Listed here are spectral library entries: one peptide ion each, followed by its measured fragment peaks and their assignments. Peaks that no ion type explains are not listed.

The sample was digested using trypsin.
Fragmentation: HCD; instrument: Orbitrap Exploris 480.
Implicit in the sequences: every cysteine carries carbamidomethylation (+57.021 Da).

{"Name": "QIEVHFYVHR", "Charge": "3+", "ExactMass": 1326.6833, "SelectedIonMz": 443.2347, "data": [[110.0711, 100, "H immonium"], [112.0868, 3, "R-NH3 immonium"], [120.0806, 36, "F immonium"], [136.0754, 15, "Y immonium"], [156.5924, 3, "y2++"], [175.1186, 44, "y1"], [209.1393, 4, "int(VH-CO)"], [214.1548, 10, "a2"], [224.1390, 7, "b2-H2O"], [225.1228, 6, "b2-NH3"], [237.1343, 14, "int(VH)"], [257.1393, 8, "int(HF-CO)"], [285.1340, 9, "int(HF)"], [295.1574, 22, "b5-H2O++"], [312.1773, 27, "y2"], [348.1659, 14, "int(EVH-H2O)"], [353.1812, 14, "b3-H2O"], [354.1633, 5, "b3-NH3"], [361.1917, 6, "y5++"], [366.1765, 13, "int(EVH)"], [368.6915, 6, "b6-H2O++"], [411.2455, 32, "y3"], [429.7212, 54, "y6++"], [437.2305, 19, "parent-H2O+++"], [452.2495, 23, "b4-H2O"], [479.2557, 9, "y7++"], [513.2458, 3, "int(EVHF)"], [534.7712, 22, "y8-H2O++"], [543.7770, 12, "y8++"], [547.2655, 3, "int(VHFY)"], [574.3087, 66, "y4"], [589.3085, 15, "b5-H2O"], [590.2932, 7, "b5-NH3"], [600.3186, 3, "y9++"], [704.3495, 5, "y5-NH3"], [721.3769, 82, "y5"], [737.3627, 5, "b6-NH3"], [858.4355, 14, "y6"]]}
Conf.: 99%

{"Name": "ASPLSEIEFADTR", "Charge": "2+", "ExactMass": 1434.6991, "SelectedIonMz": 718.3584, "data": [[120.0807, 3, "F immonium"], [131.0811, 6, "a2"], [157.0968, 2, "int(SP-CO)"], [159.0762, 5, "b2"], [175.1184, 7, "y1"], [183.1488, 46, "int(PL-CO)"], [185.0914, 2, "int(SP)"], [201.1229, 2, "int(LS)"], [211.1436, 26, "int(PL)"], [217.0812, 2, "int(SE)"], [228.1339, 2, "a3"], [238.1181, 16, "b3-H2O"], [256.1288, 6, "b3"], [276.1663, 49, "y2"], [280.1647, 6, "int(SPL-H2O)"], [298.1754, 15, "int(SPL)"], [330.1644, 3, "int(LSE)"], [341.2174, 5, "a4"], [369.2115, 4, "b4"], [391.1926, 5, "y3"], [427.2181, 13, "int(PLSE)"], [438.2336, 2, "b5-H2O"], [462.2295, 6, "y4"], [540.3029, 5, "int(PLSEI)"], [567.2767, 4, "b6-H2O"], [585.2852, 2, "b6"], [609.2982, 19, "y5"], [630.3159, 9, "y11-H2O++"], [639.3212, 30, "y11++"], [669.3467, 3, "int(PLSEIE)"], [720.3289, 2, "y6-H2O"], [738.3401, 39, "y6"], [851.4239, 37, "y7"], [962.4575, 3, "y8-H2O"], [980.4647, 27, "y8"], [1049.4879, 6, "y9-H2O"], [1067.4974, 100, "y9"], [1180.5817, 23, "y10"], [1277.6345, 11, "y11"]]}
Conf.: 99%